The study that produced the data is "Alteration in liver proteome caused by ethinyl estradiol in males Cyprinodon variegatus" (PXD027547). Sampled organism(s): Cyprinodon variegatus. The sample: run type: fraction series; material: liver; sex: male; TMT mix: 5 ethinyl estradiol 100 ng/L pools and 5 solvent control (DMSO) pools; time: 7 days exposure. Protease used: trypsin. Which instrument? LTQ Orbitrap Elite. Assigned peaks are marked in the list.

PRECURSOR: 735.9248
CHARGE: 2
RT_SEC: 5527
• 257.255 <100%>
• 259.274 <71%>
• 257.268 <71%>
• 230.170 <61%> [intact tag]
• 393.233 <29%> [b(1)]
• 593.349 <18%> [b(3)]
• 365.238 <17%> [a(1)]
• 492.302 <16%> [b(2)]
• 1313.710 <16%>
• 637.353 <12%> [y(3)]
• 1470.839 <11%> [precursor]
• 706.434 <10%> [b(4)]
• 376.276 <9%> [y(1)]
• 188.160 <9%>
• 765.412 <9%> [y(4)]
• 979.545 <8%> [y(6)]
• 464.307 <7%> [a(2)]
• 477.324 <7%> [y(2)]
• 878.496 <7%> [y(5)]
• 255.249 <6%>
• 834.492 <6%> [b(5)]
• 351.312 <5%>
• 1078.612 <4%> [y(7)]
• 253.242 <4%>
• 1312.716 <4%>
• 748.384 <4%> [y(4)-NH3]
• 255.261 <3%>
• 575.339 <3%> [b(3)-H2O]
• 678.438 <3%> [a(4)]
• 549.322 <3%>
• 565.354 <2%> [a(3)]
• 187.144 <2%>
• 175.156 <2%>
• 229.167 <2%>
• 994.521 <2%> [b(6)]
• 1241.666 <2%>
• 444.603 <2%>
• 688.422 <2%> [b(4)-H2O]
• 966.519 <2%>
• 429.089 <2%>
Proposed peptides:
- [TMT6plex]-YVTLQC[Carbamidomethyl]TK[TMT6plex] 99%
PTMs: a TMT 6/10/11-plex tag on the N-terminus, carbamidomethylation on C6 and a TMT 6/10/11-plex tag on K8; Chemical formula: C60[13C]8H113N13[15N]2O18S; Bond coverage: 7 of 7; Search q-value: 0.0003; Order not fixed by the main ion series: none